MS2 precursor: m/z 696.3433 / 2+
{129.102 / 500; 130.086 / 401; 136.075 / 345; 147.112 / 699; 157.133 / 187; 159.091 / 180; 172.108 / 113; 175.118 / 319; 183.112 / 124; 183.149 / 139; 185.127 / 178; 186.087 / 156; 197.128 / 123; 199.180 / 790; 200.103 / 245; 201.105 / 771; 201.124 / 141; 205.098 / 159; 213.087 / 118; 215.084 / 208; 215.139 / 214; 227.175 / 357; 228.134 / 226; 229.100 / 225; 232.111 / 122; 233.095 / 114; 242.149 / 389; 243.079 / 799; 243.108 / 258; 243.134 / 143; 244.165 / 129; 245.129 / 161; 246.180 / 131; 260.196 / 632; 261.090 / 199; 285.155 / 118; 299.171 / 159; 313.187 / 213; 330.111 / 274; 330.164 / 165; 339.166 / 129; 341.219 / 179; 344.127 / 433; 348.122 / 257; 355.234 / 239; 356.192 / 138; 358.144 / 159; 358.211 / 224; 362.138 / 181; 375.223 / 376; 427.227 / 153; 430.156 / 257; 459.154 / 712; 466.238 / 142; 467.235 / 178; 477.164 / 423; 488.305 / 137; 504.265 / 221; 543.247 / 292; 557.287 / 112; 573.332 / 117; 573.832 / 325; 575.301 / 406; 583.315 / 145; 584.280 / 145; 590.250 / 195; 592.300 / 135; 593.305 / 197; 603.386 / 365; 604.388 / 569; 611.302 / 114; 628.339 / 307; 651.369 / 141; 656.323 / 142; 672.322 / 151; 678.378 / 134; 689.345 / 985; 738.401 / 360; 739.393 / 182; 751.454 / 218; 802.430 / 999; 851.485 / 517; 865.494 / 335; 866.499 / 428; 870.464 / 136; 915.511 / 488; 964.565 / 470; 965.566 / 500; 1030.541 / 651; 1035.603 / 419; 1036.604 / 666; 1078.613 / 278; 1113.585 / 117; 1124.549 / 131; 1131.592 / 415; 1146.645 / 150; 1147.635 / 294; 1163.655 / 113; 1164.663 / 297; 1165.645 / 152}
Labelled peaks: 147.112 y1+; 260.196 y2+; 375.223 y3+; 504.265 y4+; 575.301 y5+; 689.345 y6+; 802.430 y7+; 915.511 y8+; 1030.541 y9+; 1131.592 y10+; 261.090 b2+; 362.138 b3+; 477.164 b4+; 590.250 b5+; 129.102 y1-H2O+; 130.086 y1-NH3+; 557.287 y5-H2O+; 672.322 y6-NH3+; 1113.585 y10-H2O+; 243.079 b2-H2O+; 344.127 b3-H2O+; 459.154 b4-H2O+; 233.095 a2+; 299.171 int LNA; 330.111 int MTD-H2O; 330.164 int TDL; 341.219 int LLN; 348.122 int MTD; 430.156 int NAED
Sequence: (+42.01)-SMTDLLNAEDIK
P(correct): 99%
Molecular formula: C58H98N14O23S
Bonds covered: 10 of 11
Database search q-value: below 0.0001
Protein: Parvalbumin (PVALB, A0A6J2DAZ8)
Location: 2-13
Protein's organism: Zalophus californianus
Neutral mass: 1390.672 Da
Order not fixed by the main ion series: S1-M2
Likely co-fragmented peptide: LAQNILSYLDLK [z=2] - 185.127 b2+; 313.187 b3+; 427.227 b4+; 488.305 y4+; 651.369 y5+; 738.401 y6+; 851.485 y7+; 964.565 y8+; 1078.613 y9+

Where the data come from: Sample origin: Zalophus californianus. Sample details: material: cerebrospinal fluid; setting: stranded animals in rehabilitation, collected post-mortem. For digestion, trypsin was used. Data acquired on Orbitrap Fusion Lumos.